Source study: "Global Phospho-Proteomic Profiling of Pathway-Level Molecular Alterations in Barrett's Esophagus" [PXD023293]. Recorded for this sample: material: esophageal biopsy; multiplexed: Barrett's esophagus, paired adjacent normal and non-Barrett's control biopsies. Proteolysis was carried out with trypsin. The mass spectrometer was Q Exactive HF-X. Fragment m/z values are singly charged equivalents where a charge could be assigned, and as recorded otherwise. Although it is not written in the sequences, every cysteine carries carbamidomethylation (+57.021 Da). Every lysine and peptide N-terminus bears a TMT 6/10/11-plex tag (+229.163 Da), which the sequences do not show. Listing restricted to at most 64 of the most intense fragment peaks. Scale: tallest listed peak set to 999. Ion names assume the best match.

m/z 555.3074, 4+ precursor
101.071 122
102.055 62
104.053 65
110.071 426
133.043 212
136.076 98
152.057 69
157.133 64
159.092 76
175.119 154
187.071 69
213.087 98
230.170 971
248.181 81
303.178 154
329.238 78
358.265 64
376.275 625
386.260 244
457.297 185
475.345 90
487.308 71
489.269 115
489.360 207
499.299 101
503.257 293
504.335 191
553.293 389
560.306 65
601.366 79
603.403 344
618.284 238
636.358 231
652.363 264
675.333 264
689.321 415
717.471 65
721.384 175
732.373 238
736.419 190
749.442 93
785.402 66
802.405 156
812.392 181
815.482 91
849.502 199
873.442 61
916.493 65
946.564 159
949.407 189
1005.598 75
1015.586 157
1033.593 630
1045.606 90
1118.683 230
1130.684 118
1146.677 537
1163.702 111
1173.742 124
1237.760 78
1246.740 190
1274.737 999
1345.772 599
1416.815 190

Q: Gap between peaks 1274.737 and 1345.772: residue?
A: The difference is 71.035, which corresponds to alanine (A), residue mass 71.037.

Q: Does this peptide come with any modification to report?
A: None to report.

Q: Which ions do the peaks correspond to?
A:
- y(1), 175.12
- y(2), 303.18
- y(4), 503.26
- y(5), 618.28
- y(6), 689.32
- y(7), 802.41
- y(8), 873.44
- b(4), 946.56
- b(5), 1033.59
- b(6), 1146.68
- b(7), 1274.74
- b(8), 1345.77
- b(9), 1416.82
- b(5)-H2O, 1015.59
- a(5), 1005.60
- a(6), 1118.68
- a(7), 1246.74
- imm(Q), 101.07
- imm(E), 102.06
- imm(C(cam)), 133.04
- intact tag, 230.17

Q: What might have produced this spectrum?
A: KQCASLQAAIADAEQR [0.99]

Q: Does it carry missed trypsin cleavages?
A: 1 altogether: after K1.

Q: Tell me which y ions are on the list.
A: y1, y2, y4, y5, y6, y7 and y8.

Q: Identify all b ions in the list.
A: b4, b5, b6, b7, b8 and b9.

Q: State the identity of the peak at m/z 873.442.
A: The peak at m/z 873.442 is the ion y(8), which here means the last 8 residues (AIADAEQR), charge 1+.